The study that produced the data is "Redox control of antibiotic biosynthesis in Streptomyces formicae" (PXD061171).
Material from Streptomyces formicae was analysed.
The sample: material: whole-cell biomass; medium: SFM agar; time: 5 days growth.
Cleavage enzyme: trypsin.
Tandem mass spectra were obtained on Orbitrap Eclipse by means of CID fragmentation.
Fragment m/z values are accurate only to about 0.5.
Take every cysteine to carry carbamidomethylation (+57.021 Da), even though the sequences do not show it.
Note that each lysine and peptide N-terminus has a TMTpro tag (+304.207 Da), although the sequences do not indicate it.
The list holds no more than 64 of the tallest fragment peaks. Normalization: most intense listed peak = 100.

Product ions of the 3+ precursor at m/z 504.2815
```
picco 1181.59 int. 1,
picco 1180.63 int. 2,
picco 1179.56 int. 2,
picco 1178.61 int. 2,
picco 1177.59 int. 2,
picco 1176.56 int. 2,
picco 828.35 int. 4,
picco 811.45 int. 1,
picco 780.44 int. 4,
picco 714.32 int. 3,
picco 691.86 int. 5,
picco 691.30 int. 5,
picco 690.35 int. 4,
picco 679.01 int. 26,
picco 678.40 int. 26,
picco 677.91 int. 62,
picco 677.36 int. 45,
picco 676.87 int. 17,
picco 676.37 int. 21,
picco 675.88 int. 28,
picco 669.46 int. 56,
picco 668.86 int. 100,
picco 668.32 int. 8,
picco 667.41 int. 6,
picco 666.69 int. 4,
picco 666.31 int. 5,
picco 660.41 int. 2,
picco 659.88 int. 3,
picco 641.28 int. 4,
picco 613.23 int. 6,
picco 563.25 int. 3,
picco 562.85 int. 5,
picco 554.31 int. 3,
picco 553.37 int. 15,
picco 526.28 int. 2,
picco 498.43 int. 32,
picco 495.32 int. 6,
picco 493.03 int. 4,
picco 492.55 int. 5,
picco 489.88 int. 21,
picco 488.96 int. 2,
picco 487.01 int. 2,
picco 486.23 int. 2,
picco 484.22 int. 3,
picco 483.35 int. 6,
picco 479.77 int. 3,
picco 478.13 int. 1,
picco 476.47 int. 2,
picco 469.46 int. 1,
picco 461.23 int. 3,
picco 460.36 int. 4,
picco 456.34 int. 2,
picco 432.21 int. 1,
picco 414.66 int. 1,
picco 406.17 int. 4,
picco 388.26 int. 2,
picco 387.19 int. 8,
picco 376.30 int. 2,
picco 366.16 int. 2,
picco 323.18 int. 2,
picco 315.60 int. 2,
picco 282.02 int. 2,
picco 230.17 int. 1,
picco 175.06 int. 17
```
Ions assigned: 175.06 -> y_1, 387.19 -> y_3, 479.77 -> y_8++, 406.17 -> b_1, 666.31 -> b_3, 780.44 -> b_4, 562.85 -> b_7++, 668.86 -> b_9++, 526.28 -> y_4-NH3, 714.32 -> y_6-NH3, 828.35 -> y_7-NH3, 659.88 -> b_9-H2O++, 553.37 -> b_2 or y_9++, 498.43 -> prec-H2O+++, 388.26 -> y_3 isotope
Leading candidate: TFLNTSRPDR
Probability: 99%
Modifications: only the fixed ones
Mass error: +0.2 ppm
Matched intensity: 33%
Bond coverage: 6 of 9
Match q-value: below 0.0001
Observed mass: 1509.823 Da